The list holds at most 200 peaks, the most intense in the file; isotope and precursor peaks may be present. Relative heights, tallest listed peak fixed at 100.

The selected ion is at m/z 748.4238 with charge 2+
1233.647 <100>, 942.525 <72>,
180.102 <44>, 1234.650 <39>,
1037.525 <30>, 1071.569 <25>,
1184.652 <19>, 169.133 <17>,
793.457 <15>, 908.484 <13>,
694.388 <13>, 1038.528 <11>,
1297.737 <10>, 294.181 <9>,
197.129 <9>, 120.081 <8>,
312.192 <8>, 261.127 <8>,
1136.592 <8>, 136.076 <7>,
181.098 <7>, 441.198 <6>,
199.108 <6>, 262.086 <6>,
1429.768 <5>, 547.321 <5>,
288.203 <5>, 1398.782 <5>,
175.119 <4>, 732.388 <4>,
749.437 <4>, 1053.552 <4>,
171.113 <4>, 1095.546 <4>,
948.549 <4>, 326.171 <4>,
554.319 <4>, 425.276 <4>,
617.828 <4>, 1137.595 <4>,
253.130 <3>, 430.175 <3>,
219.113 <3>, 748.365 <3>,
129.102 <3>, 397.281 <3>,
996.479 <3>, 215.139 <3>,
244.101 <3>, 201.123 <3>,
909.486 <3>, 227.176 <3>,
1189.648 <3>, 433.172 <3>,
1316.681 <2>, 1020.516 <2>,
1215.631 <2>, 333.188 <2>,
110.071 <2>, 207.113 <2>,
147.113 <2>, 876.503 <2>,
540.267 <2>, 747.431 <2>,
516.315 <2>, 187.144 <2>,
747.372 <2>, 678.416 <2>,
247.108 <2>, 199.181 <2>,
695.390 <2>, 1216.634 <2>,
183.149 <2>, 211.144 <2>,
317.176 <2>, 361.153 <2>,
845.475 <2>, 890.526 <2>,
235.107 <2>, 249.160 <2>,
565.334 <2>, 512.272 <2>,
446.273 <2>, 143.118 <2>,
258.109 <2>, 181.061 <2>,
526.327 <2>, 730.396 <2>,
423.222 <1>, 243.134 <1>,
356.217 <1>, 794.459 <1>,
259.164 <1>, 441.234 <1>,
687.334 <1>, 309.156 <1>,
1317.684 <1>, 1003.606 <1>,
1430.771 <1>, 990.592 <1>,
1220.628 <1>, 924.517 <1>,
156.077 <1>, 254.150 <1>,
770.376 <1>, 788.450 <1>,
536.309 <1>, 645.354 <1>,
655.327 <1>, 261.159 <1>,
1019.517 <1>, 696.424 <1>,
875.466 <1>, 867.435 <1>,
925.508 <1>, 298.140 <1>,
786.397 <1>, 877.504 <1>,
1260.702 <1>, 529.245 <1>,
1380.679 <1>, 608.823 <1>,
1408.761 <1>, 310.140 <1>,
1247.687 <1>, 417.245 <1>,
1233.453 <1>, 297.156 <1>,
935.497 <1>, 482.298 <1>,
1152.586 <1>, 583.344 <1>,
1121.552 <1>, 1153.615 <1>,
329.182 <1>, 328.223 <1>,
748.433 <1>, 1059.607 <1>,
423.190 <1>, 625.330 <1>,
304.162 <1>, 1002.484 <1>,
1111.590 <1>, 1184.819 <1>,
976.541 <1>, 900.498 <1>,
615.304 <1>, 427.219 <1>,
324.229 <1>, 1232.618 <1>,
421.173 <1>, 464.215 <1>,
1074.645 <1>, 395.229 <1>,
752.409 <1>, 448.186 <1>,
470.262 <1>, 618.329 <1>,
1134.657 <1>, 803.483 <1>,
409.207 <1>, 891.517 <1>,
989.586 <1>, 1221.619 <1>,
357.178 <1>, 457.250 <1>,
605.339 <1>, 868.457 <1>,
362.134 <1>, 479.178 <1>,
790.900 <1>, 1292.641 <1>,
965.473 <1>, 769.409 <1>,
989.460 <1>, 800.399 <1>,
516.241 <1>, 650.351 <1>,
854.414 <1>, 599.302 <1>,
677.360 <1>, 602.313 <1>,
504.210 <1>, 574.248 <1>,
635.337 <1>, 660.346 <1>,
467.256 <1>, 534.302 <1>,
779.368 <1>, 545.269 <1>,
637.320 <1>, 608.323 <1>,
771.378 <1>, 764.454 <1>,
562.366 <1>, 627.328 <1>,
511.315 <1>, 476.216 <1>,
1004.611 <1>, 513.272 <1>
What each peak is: 175.119 y1 | 288.203 y2 | 417.245 y3 | 516.315 y4 | 645.354 y5 | 732.388 y6 | 845.475 y7 | 942.525 y8 | 1071.569 y9 | 1184.652 y10 | 1297.737 y11 | 1398.782 y12 | 199.108 b2 | 312.192 b3 | 425.276 b4 | 554.319 b5 | 764.454 b7 | 924.517 y8-H2O | 925.508 y8-NH3 | 1053.552 y9-H2O | 181.098 b2-H2O | 294.181 b3-H2O | 536.309 b5-H2O | 171.113 a2 | 397.281 a4 | 526.327 a5 | 328.223 internal TLL | 356.217 internal LLE | 427.219 internal EPIS | 655.327 internal PISEVE
Putative peptide: PTLLEPISEVEIR (almost certain)
Chemical formula: C67H114N16O22
Theoretical neutral mass: 1494.8294 Da
Precursor mass error: +2.5 ppm
Matched intensity: 28%
Cleavages seen: 12 of 12
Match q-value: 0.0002
Measured neutral mass: 1494.833 Da

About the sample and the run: The digestion used trypsin. Mass spectrometer used: Orbitrap Exploris 480.